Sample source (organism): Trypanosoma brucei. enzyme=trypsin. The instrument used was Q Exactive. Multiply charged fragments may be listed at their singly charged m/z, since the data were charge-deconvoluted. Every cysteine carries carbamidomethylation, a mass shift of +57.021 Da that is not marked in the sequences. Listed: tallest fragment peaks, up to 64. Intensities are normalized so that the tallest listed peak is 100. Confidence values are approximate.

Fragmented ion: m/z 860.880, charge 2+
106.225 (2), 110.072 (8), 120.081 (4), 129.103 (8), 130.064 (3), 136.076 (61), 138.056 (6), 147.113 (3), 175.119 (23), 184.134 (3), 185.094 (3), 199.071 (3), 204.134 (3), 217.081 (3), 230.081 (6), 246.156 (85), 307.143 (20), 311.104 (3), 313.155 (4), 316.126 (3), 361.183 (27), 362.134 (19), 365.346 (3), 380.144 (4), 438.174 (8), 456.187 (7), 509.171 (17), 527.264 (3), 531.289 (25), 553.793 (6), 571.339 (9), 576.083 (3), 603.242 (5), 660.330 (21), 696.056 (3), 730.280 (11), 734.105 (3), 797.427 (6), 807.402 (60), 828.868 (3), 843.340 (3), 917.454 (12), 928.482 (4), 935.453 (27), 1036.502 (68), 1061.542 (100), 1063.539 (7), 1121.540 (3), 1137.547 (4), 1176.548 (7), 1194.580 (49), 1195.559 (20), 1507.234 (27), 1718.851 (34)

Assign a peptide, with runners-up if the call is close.
ESYM[+15.9949]GTTQFEAVDAR
Est. probability: 0.99

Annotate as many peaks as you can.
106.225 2 ?
110.072 8 ?
120.081 4 F immonium
129.103 8 ?
130.064 3 ?
136.076 61 Y immonium
138.056 6 ?
147.113 3 ?
175.119 23 y1
184.134 3 ?
185.094 3 ?
199.071 3 b2-H2O
204.134 3 ?
217.081 3 b2
230.081 6 ?
246.156 85 y2
307.143 20 ?
311.104 3 int(YM[+15.9949])
313.155 4 ?
316.126 3 ?
361.183 27 y3
362.134 19 b3-H2O
365.346 3 ?
380.144 4 b3
438.174 8 ?
456.187 7 ?
509.171 17 b4-H2O
527.264 3 ?
531.289 25 y5
553.793 6 ?
571.339 9 ?
576.083 3 ?
603.242 5 ?
660.330 21 y6
696.056 3 ?
730.280 11 ?
734.105 3 ?
797.427 6 ?
807.402 60 y7
828.868 3 ?
843.340 3 ?
917.454 12 y8-H2O
928.482 4 ?
935.453 27 y8
1036.502 68 y9
1061.542 100 ?
1063.539 7 ?
1121.540 3 ?
1137.547 4 y10
1176.548 7 y11-H2O
1194.580 49 y11
1195.559 20 ?
1507.234 27 ?
1718.851 34 ?

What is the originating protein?
Aminopeptidase (Tb11.02.1070, Q386F5), residues 128 to 142.

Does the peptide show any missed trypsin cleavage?
No missed cleavages.

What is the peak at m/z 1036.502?
The ion observed at m/z 1036.502 is y9. It represents the last 9 residues (TQFEAVDAR), charge 1+.